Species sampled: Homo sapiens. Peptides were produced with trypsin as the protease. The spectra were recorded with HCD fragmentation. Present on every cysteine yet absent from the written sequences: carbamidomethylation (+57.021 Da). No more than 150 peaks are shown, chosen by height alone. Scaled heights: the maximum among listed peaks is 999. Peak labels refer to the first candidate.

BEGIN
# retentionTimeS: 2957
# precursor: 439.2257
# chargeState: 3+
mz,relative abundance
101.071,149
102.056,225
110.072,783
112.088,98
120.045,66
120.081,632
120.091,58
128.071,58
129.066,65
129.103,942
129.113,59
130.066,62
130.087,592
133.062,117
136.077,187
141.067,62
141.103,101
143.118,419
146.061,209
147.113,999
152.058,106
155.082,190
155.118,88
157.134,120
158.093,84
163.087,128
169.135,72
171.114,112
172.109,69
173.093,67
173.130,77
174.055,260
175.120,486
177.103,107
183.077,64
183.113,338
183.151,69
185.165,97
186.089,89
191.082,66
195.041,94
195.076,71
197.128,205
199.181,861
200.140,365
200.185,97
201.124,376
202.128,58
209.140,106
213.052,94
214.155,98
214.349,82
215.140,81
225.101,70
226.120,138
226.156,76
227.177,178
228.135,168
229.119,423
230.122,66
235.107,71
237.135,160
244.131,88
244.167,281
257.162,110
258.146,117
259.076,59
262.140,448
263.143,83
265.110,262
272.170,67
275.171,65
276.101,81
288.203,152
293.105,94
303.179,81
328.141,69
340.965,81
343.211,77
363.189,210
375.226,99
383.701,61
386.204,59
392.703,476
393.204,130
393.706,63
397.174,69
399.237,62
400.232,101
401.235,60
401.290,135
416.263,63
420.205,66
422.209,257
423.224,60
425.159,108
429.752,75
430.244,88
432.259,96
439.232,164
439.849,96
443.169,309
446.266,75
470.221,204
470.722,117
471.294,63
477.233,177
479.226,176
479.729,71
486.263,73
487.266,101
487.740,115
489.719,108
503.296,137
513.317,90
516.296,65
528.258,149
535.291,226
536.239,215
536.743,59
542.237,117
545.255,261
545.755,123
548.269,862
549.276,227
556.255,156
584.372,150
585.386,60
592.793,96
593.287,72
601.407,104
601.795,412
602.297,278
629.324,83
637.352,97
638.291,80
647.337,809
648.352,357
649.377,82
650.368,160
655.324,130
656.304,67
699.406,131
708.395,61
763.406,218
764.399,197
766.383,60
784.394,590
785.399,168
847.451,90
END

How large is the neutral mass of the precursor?
First m/z − 1.00728, then × 3: 1314.655 Da.

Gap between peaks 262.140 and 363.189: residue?
That is a gap of 101.049, so it matches threonine (T) (residue mass 101.048).

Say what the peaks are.
ion	m/z
y1 +K	147.113
y2 +D	262.140
y3 +T	363.189
y4 +N	477.233
y5 +A	548.269
y6 +V	647.337
y7 +H	784.394
y7(2+)	392.703
y8(2+) +W(+3.99)	487.740
y9(2+) +D	545.255
y10(2+) +L	601.795
b2 +IL	227.177
y1-18	129.103
y1-17	130.087
y2-18	244.131
y3-18(2+)	173.093
y6-18	629.324
y7-18	766.383
y7-18(2+)	383.701
y8-17(2+)	479.226
y10-18(2+)	592.793
y10-17(2+)	593.287
a2	199.181
int. VANT	386.204
int. DW(+3.99)H	443.169
int. DW(+3.99)HV	542.237
int. LDW(+3.99)H	556.255
immonium H	110.072
a2 M+1	200.185
y2 M+1	263.143
y7(2+) M+1	393.204
y7(2+) M+2	393.706
y8-17(2+) M+1	479.729
y9(2+) M+1	545.755
y5 M+1	549.276
y10(2+) M+1	602.297
y7 M+1	785.399

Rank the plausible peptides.
ILDW(+3.99)HVANTDK
Confidence: 90%

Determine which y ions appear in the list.
y1, y2, y3, y4, y5, y6, y7, y8, y9 and y10.

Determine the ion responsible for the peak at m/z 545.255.
The ion at m/z 545.255 is y9(2+), corresponding to the last 9 residues (DWHVANTDK), charge 2+.